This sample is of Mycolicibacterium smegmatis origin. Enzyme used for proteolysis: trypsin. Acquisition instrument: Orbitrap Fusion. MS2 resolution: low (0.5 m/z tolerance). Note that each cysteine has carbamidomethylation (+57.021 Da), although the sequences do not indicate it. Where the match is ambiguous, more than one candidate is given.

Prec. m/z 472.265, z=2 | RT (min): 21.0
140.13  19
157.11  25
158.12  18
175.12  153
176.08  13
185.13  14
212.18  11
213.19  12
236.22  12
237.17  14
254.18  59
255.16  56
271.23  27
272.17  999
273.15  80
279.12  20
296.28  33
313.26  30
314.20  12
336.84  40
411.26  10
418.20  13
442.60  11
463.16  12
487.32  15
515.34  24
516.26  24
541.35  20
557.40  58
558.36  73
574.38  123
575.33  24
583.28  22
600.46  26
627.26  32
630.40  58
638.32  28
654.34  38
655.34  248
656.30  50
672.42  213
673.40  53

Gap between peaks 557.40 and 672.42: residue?
Observed 115.02, residue mass 115.03, matched to aspartate (D).

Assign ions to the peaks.
157.11	y1-H2O+
175.12	y1+
254.18	y2-H2O+
272.17	y2+
296.28	b2-NH3+
313.26	b2+
516.26	y4-H2O+
557.40	b4+
654.34	b5-H2O+
655.34	b5-NH3+
656.30	b5-NH3+ iso1
672.42	b5+
673.40	b5+ iso1

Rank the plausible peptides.
RRPFDPR
ID confidence: 98%